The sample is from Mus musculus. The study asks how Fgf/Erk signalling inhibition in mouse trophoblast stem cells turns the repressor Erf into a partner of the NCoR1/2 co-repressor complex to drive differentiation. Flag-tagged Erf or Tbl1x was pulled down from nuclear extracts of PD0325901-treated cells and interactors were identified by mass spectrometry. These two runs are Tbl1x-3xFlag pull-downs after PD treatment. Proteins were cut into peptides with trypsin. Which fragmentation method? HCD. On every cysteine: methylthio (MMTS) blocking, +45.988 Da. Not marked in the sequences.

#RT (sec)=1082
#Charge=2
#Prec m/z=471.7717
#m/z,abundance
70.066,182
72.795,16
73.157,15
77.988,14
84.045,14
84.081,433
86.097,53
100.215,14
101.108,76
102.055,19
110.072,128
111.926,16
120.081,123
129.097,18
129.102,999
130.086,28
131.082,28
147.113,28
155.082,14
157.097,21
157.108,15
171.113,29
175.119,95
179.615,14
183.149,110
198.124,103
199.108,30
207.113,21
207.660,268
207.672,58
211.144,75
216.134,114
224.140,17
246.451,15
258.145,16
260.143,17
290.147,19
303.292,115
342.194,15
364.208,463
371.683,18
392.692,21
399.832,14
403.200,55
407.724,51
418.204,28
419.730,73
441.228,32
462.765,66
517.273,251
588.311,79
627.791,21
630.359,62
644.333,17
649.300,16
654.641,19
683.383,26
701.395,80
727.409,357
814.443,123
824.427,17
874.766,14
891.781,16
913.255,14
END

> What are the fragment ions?
175.119 is y1, 418.204 is y3, 517.273 is y4, 630.359 is y5, 727.409 is y6, 364.208 is y6 2+, 814.443 is y7, 407.724 is y7 2+, 216.134 is b2, 157.108 is y1-H2O, 198.124 is b2-H2O, 199.108 is b2-NH3, 101.108 is a1, 462.765 is precursor-H2O 2+, 70.066 is Imm-P, 84.045 is Imm-E-H2O, 84.081 is Imm-K-NH3, 86.097 is Imm-L/I, 102.055 is Imm-E

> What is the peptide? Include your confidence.
KSPIVNER
Match confidence: 0.99

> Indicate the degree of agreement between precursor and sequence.
Referenced to the computed m/z of 471.7720, the error is -0.6 ppm.